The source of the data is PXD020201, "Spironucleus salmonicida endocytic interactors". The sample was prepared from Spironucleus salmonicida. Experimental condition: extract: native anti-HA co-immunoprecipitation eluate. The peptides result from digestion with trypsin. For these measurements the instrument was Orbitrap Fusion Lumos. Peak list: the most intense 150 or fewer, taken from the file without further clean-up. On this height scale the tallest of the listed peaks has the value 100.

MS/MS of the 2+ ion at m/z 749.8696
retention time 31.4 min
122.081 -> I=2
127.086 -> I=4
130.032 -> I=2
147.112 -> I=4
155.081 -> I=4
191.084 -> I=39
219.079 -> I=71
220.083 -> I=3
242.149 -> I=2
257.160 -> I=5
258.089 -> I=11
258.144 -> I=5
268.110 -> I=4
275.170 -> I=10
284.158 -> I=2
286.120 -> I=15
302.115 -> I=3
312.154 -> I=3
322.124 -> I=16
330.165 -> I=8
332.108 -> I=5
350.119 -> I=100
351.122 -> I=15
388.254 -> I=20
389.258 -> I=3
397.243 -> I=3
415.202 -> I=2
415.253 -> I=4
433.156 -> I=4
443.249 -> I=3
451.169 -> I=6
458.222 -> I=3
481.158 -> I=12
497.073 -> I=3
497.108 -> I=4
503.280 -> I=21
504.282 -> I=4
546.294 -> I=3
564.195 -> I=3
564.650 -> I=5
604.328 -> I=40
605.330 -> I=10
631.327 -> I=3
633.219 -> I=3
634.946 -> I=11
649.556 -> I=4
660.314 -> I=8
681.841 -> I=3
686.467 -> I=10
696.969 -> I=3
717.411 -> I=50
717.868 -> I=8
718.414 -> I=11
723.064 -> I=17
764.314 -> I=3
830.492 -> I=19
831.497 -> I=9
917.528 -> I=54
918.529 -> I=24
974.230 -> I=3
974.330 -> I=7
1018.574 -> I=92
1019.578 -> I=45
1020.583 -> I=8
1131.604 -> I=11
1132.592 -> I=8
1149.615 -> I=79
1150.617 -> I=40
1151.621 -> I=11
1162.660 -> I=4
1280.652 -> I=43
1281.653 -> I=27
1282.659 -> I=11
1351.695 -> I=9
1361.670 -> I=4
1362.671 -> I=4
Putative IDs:
1. M(+15.99)AMMTSIITDLQK 0.99
Molecular formula: C62H111N15O21S3; Monoisotopic mass: 1497.7241 Da; Matched intensity: 88%; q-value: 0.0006; Protein's organism: Spironucleus salmonicida; Order not fixed by the main ion series: none
Ion assignments:
350.119: b3
1018.574: y9
1149.615: y10
219.079: b2
917.528: y8
717.411: y6
1019.578: y9+i
1280.652: y11
1150.617: y10+i
604.328: y5
191.084: a2
1281.653: y11+i
918.529: y8+i
503.280: y4
388.254: y3
830.492: y7
322.124: a3
286.120: b3-CH4SO
351.122: b3+i
481.158: b4
718.414: y6+i
1151.621: y10+2i
1131.604: y10-H2O
1282.659: y11+2i
605.330: y5+i
275.170: y2
831.497: y7+i
1351.695: y12
1020.583: y9+2i
717.868: p-CH4SO^2
1132.592: y10-NH3
330.165: int(ITD)
451.169: int(MMTS)
332.108: b3-H2O
258.144: y2-NH3
257.160: y2-H2O
504.282: y4+i
415.253: int(TSII)
155.081: b2-CH4SO
147.112: y1
764.314: b7-H2O
389.258: y3+i
458.222: int(TDLQ)
564.195: b5-H2O
312.154: int(ITD-H2O)
443.249: int(IITD)
220.083: b2+i
242.149: int(LQ)